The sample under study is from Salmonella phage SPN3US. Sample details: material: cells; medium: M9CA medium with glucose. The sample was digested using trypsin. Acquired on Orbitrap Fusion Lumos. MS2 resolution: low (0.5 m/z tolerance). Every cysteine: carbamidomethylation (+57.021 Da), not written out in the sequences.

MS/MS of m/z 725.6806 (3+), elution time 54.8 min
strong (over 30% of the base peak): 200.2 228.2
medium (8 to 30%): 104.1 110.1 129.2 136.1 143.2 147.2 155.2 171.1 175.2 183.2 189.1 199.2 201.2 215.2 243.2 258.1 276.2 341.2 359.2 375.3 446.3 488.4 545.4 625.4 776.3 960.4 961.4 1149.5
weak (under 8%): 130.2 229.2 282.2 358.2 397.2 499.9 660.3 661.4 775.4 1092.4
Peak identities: 147.2 y1 | 276.2 y2 | 375.3 y3 | 488.4 y4 | 625.4 y5 | 228.2 b2 | 341.2 b3 | 171.1 b3++ | 545.4 b10++ | 776.3 b14++ | 129.2 y1-H2O | 258.1 y2-H2O | 358.2 y3-NH3 | 200.2 a2 | 110.1 imm(H)
Putative IDs:
  NLIEDSTSQTQEGM(+15.99)HLVEK	probable
Elemental formula: C89H147N25O36S; Calculated mass: 2174.0161 Da; Share of listed intensity explained: 52%; Bond coverage: 8 of 18; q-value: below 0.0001; Measured neutral mass: 2174.020 Da; Order not fixed by the main ion series: N1-L2, E4-T10, Q11-M14